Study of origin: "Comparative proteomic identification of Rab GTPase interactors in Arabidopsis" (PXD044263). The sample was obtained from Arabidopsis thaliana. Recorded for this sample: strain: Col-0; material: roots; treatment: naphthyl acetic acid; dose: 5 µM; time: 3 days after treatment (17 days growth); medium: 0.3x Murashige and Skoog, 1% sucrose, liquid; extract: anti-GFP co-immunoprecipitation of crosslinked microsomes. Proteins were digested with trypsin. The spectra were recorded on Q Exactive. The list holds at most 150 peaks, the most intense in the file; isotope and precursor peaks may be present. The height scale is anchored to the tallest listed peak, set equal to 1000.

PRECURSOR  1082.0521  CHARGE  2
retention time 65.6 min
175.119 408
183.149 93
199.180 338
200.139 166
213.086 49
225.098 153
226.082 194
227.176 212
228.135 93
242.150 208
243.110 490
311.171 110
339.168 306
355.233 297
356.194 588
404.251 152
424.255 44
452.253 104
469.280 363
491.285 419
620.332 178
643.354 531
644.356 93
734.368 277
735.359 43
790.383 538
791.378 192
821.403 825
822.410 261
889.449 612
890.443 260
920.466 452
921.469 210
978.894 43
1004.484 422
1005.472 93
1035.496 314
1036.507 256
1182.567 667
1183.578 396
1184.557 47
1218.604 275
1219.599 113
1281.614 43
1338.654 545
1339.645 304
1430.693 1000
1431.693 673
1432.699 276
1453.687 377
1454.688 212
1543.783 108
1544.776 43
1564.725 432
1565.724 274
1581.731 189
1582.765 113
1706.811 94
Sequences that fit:
- ILQNIQDGVFDVSNESSGIK (0.99)
Modified residues: none; Formula: C93H151N25O34; Calculated mass: 2162.0855 Da; Error: +1.9 ppm; Bond coverage: 15 of 19; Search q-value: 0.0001; Observed mass: 2162.090 Da; Stretches of unproven order: S17-K20
Assignments: a2 199.180, NI-CO internal 200.139, b2 227.176, NI internal 228.135, LQ internal 242.150, QN internal 243.110, b3 355.233, LQN internal 356.194, y4 404.251, b4-NH3 452.253, b4 469.280, y5 491.285, y6 620.332, y7 734.368, y8 821.403, y8 iso1 822.410, y9 920.466, y9 iso1 921.469, y10 1035.496, y10 iso1 1036.507, y11 1182.567, y11 iso1 1183.578, y12 1281.614, y13 1338.654, y14 1453.687, y14 iso1 1454.688, b14 1543.783, b14 iso1 1544.776, y15-NH3 1564.725, y15-NH3 iso1 1565.724, y15 1581.731